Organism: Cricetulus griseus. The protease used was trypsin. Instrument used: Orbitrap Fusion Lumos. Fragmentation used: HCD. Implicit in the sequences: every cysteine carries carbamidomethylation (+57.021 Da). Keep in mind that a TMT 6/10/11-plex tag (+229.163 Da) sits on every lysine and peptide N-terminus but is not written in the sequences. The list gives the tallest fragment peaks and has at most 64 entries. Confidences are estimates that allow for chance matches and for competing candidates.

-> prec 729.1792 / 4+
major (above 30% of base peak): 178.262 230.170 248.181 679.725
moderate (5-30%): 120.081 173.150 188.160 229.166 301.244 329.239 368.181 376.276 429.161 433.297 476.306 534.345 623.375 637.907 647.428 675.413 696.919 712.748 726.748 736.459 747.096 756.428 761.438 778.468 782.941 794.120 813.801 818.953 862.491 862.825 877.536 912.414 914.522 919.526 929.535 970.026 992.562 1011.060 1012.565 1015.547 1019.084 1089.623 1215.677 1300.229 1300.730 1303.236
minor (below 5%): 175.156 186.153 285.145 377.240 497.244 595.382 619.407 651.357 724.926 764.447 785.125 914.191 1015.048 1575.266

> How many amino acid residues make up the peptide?
The peptide is 18 residues long.

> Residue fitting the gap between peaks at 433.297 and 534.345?
The gap comes to 101.048. The residue that fits is threonine (T), residue mass 101.048.

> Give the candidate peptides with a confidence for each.
- VFFLPSKDGDKDVMITGK - 0.99

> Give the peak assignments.
F immonium = 120.081, whole tag = 230.170, a1 = 301.244, b1 = 329.239, y1 = 376.276, y2 = 433.297, b2 = 476.306, y3 = 534.345, a3 = 595.382, b3 = 623.375, y4 = 647.428, y8++ = 675.413, b12+++ = 679.725, b8++ = 696.919, b13+++ = 712.748, precursor-NH3++++ = 724.926, y14+++ = 726.748, b4 = 736.459, b14+++ = 756.428, y10++ = 761.438, y15+++ = 764.447, y5 = 778.468, b10++ = 782.941, b15+++ = 794.120, y11++ = 818.953, y17+++ = 862.491, y17+++ isotope = 862.825, y6 = 877.536, y7 = 992.562, b12++ = 1019.084, y14++ = 1089.623

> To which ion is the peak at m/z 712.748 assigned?
Peak m/z 712.748 -> b13+++: the first 13 residues (VFFLPSKDGDKDV), charge 3+.

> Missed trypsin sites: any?
Missed after K7 and K11; count 2.